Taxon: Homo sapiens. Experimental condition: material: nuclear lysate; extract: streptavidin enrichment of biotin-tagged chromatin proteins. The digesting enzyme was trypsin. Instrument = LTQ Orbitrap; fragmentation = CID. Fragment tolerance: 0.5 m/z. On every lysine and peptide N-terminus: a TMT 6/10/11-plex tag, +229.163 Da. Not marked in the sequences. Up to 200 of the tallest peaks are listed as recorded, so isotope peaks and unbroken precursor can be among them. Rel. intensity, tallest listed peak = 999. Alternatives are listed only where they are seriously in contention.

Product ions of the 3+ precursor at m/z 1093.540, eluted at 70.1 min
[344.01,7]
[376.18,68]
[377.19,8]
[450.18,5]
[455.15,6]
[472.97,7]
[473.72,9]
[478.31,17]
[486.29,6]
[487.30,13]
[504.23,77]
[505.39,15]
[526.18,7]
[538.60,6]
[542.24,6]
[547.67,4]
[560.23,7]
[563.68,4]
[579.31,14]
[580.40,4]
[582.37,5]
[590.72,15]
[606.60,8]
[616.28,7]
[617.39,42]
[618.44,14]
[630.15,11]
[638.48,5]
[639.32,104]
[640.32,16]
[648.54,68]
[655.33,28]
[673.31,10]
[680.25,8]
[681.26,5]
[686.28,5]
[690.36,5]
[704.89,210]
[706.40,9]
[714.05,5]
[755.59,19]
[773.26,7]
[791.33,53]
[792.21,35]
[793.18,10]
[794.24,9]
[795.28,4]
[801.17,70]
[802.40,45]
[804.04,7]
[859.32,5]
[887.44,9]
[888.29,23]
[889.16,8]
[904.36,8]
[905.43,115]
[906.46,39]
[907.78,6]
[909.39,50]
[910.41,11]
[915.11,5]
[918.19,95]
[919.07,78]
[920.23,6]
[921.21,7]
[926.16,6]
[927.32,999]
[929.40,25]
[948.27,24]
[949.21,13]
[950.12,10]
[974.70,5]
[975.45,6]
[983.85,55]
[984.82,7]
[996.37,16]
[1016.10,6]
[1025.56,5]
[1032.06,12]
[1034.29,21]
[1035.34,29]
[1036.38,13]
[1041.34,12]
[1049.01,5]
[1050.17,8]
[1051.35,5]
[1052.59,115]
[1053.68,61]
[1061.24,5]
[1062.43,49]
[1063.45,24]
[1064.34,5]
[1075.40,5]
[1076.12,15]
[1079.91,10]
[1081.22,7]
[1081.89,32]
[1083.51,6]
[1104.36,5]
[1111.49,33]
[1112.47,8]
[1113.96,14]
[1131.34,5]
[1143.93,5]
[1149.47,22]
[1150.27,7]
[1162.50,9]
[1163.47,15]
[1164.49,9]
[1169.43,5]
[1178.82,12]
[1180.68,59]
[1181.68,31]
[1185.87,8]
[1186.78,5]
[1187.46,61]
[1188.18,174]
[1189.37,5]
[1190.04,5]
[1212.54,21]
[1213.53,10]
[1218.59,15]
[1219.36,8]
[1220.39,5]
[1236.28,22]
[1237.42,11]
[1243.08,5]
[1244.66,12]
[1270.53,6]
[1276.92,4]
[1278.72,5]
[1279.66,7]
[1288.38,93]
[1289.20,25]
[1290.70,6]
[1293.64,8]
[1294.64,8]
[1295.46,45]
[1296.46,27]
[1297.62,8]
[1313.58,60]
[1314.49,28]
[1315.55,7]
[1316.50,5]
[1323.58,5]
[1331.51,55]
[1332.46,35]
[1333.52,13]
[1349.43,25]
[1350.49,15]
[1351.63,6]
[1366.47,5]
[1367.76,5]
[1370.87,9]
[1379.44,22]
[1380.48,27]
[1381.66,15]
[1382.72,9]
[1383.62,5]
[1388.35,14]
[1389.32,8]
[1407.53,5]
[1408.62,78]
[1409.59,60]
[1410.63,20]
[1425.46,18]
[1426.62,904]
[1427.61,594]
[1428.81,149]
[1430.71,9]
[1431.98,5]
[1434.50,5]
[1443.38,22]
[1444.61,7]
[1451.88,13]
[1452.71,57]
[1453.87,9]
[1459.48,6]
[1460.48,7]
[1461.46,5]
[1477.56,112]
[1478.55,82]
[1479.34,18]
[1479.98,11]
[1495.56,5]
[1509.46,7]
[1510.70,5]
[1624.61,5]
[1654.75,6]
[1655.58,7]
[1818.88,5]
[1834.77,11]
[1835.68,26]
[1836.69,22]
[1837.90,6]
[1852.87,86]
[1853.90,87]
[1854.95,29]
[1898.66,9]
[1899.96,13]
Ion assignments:
| m/z | ion |
|---|---|
| 376.18 | y_1 |
| 377.19 | y_1 M+1 |
| 504.23 | y_2 |
| 505.39 | y_2 M+1 |
| 617.39 | y_3 |
| 618.44 | y_3 M+1 |
| 704.89 | b_11-H2O++ |
| 791.33 | y_5 |
| 792.21 | y_5 M+1 |
| 905.43 | y_6 |
| 906.46 | y_6 M+1 |
| 909.39 | b_6 |
| 910.41 | b_6 M+1 |
| 918.19 | y_14-H2O++ |
| 927.32 | y_14++ |
| 1052.59 | y_7 |
| 1053.68 | y_7 M+1 |
| 1111.49 | b_8 |
| 1112.47 | b_8 M+1 |
| 1180.68 | y_8 |
| 1181.68 | y_8 M+1 |
| 1187.46 | b_19++ |
| 1212.54 | b_9 |
| 1213.53 | b_9 M+1 |
| 1288.38 | b_21++ |
| 1295.46 | b_10-H2O |
| 1313.58 | b_10 |
| 1314.49 | b_10 M+1 |
| 1331.51 | b_22++ |
| 1408.62 | b_11-H2O |
| 1426.62 | b_11 |
| 1427.61 | b_11 M+1 |
| 1852.87 | y_14 |
| 1853.90 | y_14 M+1 |
Ranked matches: {"TFTTNDSDTTIPMDESLQFNSSLQK": "secure, 99%"}
Chemical formula: C135[13C]8H226N32[15N]2O51S | Theoretical neutral mass: 3277.6066 Da | Matched intensity: 61% | Bonds covered: 13 of 24 | Protein's organism: Homo sapiens | Stretches of unproven order: T1-D6, S7-D8, P12-L17